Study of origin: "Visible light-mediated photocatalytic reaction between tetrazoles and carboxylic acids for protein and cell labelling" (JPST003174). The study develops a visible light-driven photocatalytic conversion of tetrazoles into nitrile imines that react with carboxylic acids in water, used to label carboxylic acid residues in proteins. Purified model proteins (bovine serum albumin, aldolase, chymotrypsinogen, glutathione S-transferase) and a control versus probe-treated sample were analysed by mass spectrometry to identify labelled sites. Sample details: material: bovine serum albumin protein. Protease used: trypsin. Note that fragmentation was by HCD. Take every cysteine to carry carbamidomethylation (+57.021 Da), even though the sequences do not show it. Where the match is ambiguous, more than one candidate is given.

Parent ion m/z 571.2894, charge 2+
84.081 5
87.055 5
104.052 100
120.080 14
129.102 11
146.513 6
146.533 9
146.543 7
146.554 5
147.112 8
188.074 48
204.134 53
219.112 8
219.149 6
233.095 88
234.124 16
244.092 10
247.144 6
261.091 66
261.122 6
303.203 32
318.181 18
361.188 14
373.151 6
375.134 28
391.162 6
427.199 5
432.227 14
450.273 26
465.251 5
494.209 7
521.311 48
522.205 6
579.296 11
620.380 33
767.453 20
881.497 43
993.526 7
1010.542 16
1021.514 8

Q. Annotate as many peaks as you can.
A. y1 +K (147.11) | y2 +G (204.13) | y3 +V (303.20) | y4 +F (450.27) | y5 +A (521.31) | y6 +V (620.38) | y7 +F (767.45) | y8 +N (881.50) | y9 +E (1010.54) | b2 +ME (261.09) | b3 +N (375.13) | b4 +F (522.21) | y1-H2O (129.10) | a2 (233.10) | a4 (494.21) | internal AF (219.11) | internal FV-CO (219.15) | internal EN (244.09) | internal FV (247.14) | internal FVA (318.18) | internal NFV (361.19) | internal ENF-H2O (373.15) | internal ENF (391.16) | internal NFVA (432.23) | internal FVAF (465.25) | imm. K-NH3 (84.08) | imm. N (87.06) | imm. M (104.05) | imm. F (120.08)

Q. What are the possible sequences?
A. MENFVAFVGK
Conf.: 99%